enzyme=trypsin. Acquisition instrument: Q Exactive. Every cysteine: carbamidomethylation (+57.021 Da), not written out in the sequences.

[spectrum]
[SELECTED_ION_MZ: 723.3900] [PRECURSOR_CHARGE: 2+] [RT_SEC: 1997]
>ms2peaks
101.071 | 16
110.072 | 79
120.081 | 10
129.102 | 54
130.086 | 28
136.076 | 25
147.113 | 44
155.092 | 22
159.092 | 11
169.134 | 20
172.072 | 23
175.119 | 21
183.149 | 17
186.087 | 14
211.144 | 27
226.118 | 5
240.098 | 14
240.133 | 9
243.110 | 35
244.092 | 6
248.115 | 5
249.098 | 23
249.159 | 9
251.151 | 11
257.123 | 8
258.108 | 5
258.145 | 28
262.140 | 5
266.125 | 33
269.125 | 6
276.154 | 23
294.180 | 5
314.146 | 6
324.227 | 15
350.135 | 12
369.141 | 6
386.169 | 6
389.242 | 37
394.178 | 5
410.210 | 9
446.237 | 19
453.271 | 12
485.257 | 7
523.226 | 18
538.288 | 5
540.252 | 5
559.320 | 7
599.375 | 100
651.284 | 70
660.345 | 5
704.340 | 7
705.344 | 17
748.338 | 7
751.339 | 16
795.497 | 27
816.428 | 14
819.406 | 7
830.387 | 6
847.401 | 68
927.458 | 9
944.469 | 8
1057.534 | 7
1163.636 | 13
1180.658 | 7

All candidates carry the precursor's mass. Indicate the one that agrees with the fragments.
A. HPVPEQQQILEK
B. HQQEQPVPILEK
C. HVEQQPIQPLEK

Option B, HQQEQPVPILEK.

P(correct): 0.99
Labelled peaks:
mz,ion
101.071,immonium Q
110.072,immonium H
129.102,y1-H2O
130.086,y1-NH3
147.113,y1
183.149,internal-PI-CO
211.144,internal-PI
226.118,internal-QP
240.098,internal-QE-H2O
248.115,b2-H2O
249.098,b2-NH3
257.123,internal-QQ
258.108,internal-QE
258.145,y2-H2O
266.125,b2
276.154,y2
294.180,internal-PVP
324.227,internal-PIL
386.169,internal-QQE
389.242,y3
394.178,b3
453.271,y8-H2O++
523.226,b4
599.375,y5
651.284,b5
748.338,b6
795.497,y7
819.406,a7
830.387,b7-NH3
847.401,b7
944.469,b8
1057.534,b9
1163.636,y10-NH3
1180.658,y10